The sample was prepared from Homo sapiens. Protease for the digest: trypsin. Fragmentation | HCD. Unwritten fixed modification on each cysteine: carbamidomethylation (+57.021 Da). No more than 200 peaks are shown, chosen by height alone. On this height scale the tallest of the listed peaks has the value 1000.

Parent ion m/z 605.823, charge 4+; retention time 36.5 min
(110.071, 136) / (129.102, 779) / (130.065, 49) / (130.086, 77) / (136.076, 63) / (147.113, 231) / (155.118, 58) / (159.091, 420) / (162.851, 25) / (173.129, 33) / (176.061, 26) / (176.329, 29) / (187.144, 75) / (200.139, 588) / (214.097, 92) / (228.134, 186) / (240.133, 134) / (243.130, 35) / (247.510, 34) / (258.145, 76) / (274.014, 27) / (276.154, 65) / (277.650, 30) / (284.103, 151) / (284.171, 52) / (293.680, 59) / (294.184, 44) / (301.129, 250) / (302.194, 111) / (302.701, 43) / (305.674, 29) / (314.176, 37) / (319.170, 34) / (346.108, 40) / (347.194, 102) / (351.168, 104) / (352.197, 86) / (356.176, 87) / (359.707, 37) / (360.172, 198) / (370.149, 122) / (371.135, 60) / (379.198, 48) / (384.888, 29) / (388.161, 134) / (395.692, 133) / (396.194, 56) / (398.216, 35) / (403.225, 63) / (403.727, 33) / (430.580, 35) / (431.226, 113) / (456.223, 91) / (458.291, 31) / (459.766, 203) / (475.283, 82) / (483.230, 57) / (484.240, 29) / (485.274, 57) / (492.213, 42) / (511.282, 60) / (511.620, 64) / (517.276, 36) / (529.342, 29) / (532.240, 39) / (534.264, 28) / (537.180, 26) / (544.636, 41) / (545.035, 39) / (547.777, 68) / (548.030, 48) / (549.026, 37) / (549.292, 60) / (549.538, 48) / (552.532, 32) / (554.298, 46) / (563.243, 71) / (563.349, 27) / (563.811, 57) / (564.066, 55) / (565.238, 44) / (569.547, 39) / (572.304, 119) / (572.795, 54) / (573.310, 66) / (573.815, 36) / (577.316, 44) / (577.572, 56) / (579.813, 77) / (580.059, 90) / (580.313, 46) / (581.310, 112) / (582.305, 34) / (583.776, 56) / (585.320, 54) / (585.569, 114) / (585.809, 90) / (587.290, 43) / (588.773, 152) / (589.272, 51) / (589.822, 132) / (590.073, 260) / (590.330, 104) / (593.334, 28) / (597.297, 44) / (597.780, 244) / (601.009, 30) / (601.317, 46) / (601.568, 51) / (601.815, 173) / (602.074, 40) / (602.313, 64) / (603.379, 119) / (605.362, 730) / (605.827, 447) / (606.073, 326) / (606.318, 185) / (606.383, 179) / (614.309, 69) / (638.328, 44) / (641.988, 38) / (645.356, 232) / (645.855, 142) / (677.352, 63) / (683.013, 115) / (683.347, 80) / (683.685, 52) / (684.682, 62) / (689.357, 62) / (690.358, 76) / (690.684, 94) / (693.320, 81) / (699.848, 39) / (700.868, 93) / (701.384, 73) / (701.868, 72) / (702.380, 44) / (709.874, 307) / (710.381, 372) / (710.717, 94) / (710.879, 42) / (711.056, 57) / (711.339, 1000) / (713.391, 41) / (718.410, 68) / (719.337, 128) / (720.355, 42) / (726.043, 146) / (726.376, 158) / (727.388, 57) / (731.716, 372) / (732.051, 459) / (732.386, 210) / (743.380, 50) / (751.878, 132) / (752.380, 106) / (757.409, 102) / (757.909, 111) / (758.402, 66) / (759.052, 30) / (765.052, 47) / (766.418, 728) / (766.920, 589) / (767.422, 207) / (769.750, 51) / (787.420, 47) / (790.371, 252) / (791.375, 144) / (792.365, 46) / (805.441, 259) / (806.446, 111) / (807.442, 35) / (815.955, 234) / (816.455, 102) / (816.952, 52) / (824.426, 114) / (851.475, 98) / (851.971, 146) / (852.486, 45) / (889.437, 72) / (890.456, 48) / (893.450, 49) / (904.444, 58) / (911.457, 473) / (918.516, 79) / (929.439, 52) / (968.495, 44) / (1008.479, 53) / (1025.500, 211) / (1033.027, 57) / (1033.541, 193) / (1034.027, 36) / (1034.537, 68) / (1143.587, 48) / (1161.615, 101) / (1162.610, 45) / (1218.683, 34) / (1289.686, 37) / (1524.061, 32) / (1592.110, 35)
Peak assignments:
y1-H2O	129.102
y1-NH3	130.086
y1	147.113
a2	200.139
b2	228.134
y2-H2O	258.145
y2	276.154
b5-H2O++	277.650
y5-NH3++	293.680
y5-NH3++ iso1	294.184
y5++	302.194
y3	347.194
b6-H2O++	351.168
y6++	359.707
b6++	360.172
b7++	395.692
b7++ iso1	396.194
y7++	403.225
y7++ iso1	403.727
y11+++	430.580
y8++	459.766
y4	475.283
b4	485.274
int KESM[+15.9949]	492.213
y13+++	511.282
y13+++ iso1	511.620
y9++	517.276
b5-H2O	554.298
b5	572.304
y10-NH3++	572.795
b5 iso1	573.310
y20++++	577.316
y20++++ iso1	577.572
y10++	581.310
precursor-CH4SO++++	589.822
precursor-CH4SO++++ iso1	590.073
precursor-CH4SO++++ iso2	590.330
precursor-H2O++++	601.317
precursor-NH3++++	601.568
y5	603.379
precursor++++	605.827
precursor++++ iso1	606.073
y11++	645.356
y11++ iso1	645.855
y12-H2O++	700.868
y6-NH3	701.384
y12++	709.874
y12++ iso1	710.381
y12++ iso2	710.879
y6	718.410
b6	719.337
b7-CH4SO	726.376
y19+++	731.716
y19+++ iso1	732.051
y19+++ iso2	732.386
b13++	751.878
b13++ iso1	752.380
y13-H2O++	757.409
y13-NH3++	757.909
y13++	766.418
y13++ iso1	766.920
y13++ iso2	767.422
y7-H2O	787.420
b7	790.371
b7 iso1	791.375
y7	805.441
y7 iso1	806.446
y14++	815.955
y14++ iso1	816.455
y14++ iso2	816.952
y15++	851.475
y15++ iso1	851.971
b8	889.437
y8	918.516
y17++	968.495
y18++	1033.027
y9	1033.541
y9 iso1	1034.537
y10-H2O	1143.587
y10	1161.615
y10 iso1	1162.610
y11	1289.686
Interpretation: NLKESM[+15.9949]AVLEKQDISDKKAEK [secure, 99%]
Calculated mass: 2419.2628 Da
Explained intensity: 55%
Backbone bonds with an ion: 20 of 20
Protein match: Calcium-binding protein 39 (CAB39, Q9Y376)
Protein positions: 18-38
Observed mass: 2419.263 Da